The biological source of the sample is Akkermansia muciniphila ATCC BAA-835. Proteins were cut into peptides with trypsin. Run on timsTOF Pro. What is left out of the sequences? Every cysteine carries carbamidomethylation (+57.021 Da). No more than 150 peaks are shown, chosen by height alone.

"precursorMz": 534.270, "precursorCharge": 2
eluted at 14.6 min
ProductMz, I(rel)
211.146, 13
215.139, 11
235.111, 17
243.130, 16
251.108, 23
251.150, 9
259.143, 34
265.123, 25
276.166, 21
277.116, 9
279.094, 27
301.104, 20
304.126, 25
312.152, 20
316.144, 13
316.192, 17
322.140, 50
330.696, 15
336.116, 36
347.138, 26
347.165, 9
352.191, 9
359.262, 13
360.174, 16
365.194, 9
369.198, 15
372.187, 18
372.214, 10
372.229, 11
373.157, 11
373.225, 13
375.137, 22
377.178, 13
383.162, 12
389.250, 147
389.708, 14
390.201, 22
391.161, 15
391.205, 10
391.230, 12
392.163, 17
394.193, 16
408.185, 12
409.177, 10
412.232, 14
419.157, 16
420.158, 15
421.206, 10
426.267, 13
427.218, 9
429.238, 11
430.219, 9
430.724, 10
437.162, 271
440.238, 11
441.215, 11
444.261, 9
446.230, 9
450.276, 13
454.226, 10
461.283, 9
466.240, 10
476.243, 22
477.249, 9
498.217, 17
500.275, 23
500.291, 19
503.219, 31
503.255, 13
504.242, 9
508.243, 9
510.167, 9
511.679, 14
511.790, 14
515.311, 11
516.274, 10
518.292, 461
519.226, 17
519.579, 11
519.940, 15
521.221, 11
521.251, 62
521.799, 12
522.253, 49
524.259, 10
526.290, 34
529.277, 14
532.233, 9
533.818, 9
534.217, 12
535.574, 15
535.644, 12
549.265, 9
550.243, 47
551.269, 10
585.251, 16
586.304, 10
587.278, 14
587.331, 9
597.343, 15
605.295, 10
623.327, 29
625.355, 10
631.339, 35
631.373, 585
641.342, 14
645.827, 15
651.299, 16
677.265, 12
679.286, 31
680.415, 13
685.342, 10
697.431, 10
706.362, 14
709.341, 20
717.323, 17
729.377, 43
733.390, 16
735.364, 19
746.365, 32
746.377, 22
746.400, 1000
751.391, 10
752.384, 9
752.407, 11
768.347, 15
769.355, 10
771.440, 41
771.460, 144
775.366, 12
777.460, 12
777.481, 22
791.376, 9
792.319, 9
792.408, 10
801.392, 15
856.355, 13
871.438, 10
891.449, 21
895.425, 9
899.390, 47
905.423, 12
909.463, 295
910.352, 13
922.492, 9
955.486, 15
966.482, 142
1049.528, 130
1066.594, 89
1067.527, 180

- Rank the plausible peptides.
  TGYDIELTR
Posterior probability: 99%

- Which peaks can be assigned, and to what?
  215.139 = internal LT, 259.143 = y2-NH3, 276.166 = y2, 279.094 = internal YD, 304.126 = b3-H2O, 316.192 = y5(2+), 322.140 = b3, 336.116 = internal GYD, 365.194 = y6-NH3(2+), 372.229 = y3-NH3, 389.250 = y3, 419.157 = b4-H2O, 437.162 = b4, 446.230 = y7-H2O(2+), 500.275 = y4-H2O, 518.292 = y4, 521.221 = internal YDIE, 522.253 = a5, 532.233 = b5-H2O, 550.243 = b5, 631.373 = y5, 651.299 = a6, 679.286 = b6, 729.377 = y6-NH3, 746.400 = y6, 891.449 = y7-H2O, 909.463 = y7, 966.482 = y8, 1067.527 = parent

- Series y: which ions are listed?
  y2, y3, y4, y5, y6, y7 and y8.

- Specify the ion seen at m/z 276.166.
  Peak m/z 276.166 -> y2: the last 2 residues (TR), charge 1+.

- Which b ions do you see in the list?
  b3, b4, b5 and b6.